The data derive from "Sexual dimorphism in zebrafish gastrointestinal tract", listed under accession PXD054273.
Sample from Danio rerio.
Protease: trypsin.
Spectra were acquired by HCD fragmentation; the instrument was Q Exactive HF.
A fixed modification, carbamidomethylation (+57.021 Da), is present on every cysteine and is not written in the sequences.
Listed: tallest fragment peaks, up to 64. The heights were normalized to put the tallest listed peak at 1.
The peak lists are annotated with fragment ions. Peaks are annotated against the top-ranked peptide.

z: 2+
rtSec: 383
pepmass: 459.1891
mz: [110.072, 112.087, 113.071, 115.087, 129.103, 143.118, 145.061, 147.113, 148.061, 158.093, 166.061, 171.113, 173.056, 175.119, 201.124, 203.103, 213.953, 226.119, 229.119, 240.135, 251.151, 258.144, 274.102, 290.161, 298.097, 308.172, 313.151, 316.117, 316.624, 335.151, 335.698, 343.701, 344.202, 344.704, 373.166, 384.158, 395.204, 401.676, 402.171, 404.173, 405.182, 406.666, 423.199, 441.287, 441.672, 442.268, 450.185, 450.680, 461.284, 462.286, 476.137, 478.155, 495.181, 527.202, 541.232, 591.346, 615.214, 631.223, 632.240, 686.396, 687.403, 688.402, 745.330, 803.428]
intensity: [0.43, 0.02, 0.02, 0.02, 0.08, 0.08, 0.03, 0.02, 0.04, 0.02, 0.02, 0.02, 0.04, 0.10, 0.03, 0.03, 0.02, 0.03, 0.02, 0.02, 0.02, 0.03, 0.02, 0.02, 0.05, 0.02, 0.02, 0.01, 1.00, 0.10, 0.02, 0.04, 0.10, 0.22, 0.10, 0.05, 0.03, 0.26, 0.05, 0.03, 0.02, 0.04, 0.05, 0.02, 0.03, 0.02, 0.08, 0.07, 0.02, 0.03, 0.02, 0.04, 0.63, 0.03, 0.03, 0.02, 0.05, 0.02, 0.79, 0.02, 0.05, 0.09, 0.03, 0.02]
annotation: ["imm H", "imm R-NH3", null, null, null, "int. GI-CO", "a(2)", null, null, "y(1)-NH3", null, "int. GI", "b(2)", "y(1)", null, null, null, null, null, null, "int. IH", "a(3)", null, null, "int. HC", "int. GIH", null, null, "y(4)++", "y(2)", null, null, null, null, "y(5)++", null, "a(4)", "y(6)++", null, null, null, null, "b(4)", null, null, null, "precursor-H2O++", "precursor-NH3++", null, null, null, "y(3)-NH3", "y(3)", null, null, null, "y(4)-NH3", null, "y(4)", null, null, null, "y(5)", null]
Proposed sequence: DGIHCCR
Match confidence: firm, 99%
Mods: only the fixed ones | Theoretical neutral mass: 916.3644 Da | Matched intensity: 75% | Backbone bonds with an ion: 6 of 6 | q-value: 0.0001 | Source protein: Granulin 2 isoform X1 (grna.2, A0AC58HXJ3) | Organism: Danio rerio | Neutral mass: 916.364 Da | Order not fixed by the main ion series: none